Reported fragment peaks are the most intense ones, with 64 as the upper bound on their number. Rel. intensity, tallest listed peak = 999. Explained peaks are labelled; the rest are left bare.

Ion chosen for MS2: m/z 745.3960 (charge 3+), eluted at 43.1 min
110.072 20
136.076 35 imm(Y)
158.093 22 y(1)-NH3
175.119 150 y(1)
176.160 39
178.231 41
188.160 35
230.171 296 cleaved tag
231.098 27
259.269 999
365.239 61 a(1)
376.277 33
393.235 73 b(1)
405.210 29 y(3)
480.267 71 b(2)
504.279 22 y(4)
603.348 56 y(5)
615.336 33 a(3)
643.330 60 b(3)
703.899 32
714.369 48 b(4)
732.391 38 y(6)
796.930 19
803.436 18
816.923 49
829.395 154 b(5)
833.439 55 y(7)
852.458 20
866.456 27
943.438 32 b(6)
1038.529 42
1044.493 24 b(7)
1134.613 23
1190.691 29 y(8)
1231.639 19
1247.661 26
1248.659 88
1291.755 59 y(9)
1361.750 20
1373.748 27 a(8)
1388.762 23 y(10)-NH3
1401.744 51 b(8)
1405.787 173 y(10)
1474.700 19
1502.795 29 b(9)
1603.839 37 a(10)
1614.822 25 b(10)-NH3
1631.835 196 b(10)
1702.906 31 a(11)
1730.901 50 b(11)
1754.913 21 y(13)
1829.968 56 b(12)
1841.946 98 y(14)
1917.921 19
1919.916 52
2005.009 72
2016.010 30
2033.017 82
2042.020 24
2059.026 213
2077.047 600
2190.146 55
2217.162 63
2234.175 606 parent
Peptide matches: {"(+229.16)-YSYADNTK(+229.16)TEVVTER": "very high"}
Mods: a TMT 6/10/11-plex tag on the N-terminus and a TMT 6/10/11-plex tag on K8; Error: +1.3 ppm; Matched intensity: 50%; Protein: Spore coat protein E (cotE, P14016); Precursor neutral mass: 2233.166 Da; Peptide ends: one end was not made by the enzyme

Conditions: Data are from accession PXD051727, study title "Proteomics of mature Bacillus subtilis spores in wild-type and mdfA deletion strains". The sample is from Bacillus subtilis PY79. Proteolytic enzyme: trypsin. Instrument | Orbitrap Fusion.